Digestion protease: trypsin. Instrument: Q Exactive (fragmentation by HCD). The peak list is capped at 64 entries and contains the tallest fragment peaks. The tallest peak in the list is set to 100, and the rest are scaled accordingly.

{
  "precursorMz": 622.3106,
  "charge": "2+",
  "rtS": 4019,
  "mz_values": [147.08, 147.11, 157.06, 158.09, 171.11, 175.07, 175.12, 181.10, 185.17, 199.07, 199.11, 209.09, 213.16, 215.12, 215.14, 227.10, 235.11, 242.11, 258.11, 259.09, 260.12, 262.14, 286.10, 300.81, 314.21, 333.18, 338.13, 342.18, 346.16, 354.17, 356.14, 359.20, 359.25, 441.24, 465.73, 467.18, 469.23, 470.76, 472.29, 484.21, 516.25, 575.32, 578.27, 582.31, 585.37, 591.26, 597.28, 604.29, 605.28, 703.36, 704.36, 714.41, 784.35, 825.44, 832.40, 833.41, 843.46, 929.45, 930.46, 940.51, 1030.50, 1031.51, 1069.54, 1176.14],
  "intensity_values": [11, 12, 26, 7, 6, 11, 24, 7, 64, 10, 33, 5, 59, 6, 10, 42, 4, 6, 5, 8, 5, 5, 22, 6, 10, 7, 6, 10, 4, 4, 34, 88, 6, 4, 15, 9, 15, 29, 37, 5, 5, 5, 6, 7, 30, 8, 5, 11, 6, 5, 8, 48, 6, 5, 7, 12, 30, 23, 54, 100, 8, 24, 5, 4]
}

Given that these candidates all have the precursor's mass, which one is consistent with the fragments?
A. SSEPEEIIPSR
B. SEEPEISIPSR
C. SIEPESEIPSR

Final answer: A, SSEPEEIIPSR. How many b and y ions match? 10 for A, 3 for B and 3 for C.

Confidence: 0.99
Explained peaks:
m/z 147.08: a2
m/z 157.06: b2-H2O
m/z 158.09: y1-NH3
m/z 175.07: b2
m/z 175.12: y1
m/z 199.11: int EP-CO
m/z 209.09: int EP-H2O
m/z 227.10: int EP
m/z 259.09: int EE
m/z 286.10: b3-H2O
m/z 338.13: int EPE-H2O
m/z 342.18: y3-NH3
m/z 356.14: int EPE
m/z 359.20: y3
m/z 469.23: int PEEI
m/z 470.76: y8++
m/z 472.29: y4
m/z 582.31: int PEEII
m/z 585.37: y5
m/z 714.41: y6
m/z 843.46: y7
m/z 940.51: y8
m/z 1069.54: y9
Probably mixed in: VLTPEEQLADK/2 at m/z 621.83, with y1 147.11, b2 213.16, y2 262.14, b3 314.21, y3 333.18, y6 703.36, y7 832.40, y8 929.45, y9 1030.50